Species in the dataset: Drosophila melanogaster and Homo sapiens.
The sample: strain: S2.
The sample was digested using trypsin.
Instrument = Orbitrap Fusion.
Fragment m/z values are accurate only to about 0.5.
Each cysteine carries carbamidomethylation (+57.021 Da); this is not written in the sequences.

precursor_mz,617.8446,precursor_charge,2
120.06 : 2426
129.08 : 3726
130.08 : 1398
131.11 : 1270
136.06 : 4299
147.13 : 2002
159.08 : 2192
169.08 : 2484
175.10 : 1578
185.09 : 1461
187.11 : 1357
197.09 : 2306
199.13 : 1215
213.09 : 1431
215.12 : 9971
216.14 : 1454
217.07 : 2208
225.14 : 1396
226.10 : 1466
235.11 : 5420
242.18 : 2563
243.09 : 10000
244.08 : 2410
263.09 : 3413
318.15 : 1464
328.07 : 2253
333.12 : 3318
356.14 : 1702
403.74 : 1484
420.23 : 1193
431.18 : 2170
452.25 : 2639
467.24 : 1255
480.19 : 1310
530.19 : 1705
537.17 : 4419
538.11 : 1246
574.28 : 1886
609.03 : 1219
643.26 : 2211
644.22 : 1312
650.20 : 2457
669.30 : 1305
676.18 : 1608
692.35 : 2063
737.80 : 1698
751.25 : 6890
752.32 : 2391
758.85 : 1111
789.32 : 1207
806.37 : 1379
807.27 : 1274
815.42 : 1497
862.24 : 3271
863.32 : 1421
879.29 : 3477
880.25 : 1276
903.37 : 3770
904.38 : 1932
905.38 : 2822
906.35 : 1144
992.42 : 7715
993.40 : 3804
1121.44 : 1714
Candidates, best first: {"LELQTLGFWK": "99%"}
Mods: none
Measured neutral mass: 1233.675 Da
Fragment annotation:
* 120.06 = Imm-F
* 147.13 = y1
* 159.08 = Imm-W
* 215.12 = a2
* 243.09 = b2
* 328.07 = a3
* 333.12 = y2
* 356.14 = b3
* 480.19 = y3
* 537.17 = y4
* 538.11 = y4 iso1
* 650.20 = y5
* 751.25 = y6
* 752.32 = y6 iso1
* 879.29 = y7
* 880.25 = y7 iso1
* 992.42 = y8
* 993.40 = y8 iso1
* 1121.44 = y9